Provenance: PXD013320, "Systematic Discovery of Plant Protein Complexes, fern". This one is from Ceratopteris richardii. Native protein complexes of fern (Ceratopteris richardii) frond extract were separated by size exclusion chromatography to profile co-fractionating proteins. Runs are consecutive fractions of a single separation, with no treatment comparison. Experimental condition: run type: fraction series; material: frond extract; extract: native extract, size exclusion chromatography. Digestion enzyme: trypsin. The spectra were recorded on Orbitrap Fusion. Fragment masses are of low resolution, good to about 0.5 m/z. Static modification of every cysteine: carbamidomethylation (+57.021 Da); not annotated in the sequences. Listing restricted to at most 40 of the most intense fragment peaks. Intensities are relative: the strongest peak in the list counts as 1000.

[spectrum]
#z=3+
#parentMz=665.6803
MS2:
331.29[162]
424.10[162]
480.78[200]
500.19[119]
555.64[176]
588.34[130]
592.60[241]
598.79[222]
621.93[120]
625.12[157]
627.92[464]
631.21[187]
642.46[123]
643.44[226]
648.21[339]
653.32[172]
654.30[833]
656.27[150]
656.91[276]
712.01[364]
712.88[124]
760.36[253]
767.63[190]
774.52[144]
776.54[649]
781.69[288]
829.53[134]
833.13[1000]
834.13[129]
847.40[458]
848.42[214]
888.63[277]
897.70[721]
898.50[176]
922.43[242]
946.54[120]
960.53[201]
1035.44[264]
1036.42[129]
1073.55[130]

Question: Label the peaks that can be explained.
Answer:
y8(2+): 480.78
y14(3+): 555.64
y4: 588.34
y15(3+): 598.79
y16(3+): 627.92
y11(2+): 643.44
y12(2+): 712.01
y6: 760.36
y13(2+): 776.54
b15(2+): 829.53
y14(2+): 833.13
y7: 847.40
y7 iso1: 848.42
y15-H2O(2+): 888.63
y15(2+): 897.70
b8: 922.43
y8: 960.53
b9: 1035.44
b9 iso1: 1036.42
y9: 1073.55

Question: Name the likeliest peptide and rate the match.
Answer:
1. NSEIEHVIILSGDHLYR (high)
2. NTDIEHVLILSGDHLYR (very low)

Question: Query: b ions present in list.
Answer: b8, b9 and b15.

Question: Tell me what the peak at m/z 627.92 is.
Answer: You are looking at y16(3+) at m/z 627.92, which corresponds to the last 16 residues (SEIEHVIILSGDHLYR), charge 3+.

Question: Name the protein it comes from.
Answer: Glucose-1-phosphate adenylyltransferase (KP509_10G070100, A0A8T2U2Y2), residues 207 to 223.

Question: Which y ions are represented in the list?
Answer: y4, y6, y7, y8, y9, y11, y12, y13, y14, y15 and y16.